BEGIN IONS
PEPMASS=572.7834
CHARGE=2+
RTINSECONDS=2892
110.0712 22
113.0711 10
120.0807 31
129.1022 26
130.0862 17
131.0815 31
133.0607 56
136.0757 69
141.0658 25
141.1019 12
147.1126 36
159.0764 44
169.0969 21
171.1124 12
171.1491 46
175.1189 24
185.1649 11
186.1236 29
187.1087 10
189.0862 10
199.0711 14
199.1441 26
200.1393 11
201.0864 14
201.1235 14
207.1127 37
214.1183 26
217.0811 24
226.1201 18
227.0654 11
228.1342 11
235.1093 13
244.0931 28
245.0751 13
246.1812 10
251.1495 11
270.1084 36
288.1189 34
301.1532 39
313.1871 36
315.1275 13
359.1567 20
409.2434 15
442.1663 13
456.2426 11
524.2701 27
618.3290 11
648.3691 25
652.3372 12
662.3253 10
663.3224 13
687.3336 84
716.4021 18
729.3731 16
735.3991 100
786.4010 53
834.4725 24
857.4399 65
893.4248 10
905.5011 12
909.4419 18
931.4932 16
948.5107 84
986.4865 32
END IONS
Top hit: ASEAVYDYVK
Match confidence: 0.99
Mods: none
Error: +6.5 ppm
Matched intensity: 38%
Stretches of unproven order: A1-S2
Peak assignments: 129.1022 is y1-H2O | 130.0862 is y1-NH3 | 131.0815 is a2 | 136.0757 is Imm-Y | 141.0658 is b2-H2O | 147.1126 is y1 | 159.0764 is b2 | 246.1812 is y2 | 270.1084 is b3-H2O | 288.1189 is b3 | 359.1567 is b4 | 409.2434 is y3 | 524.2701 is y4 | 687.3336 is y5 | 786.4010 is y6 | 857.4399 is y7 | 986.4865 is y8

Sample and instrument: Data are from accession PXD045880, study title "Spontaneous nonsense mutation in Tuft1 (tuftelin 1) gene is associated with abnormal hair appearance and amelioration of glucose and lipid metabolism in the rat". The biological source of the sample is Rattus norvegicus. Recorded for this sample: strain: BXH6 recombinant inbred; material: liver; genotype: wild type. Cleavage enzyme: trypsin. Precursors were fragmented using HCD; instrument: Orbitrap Exploris 480.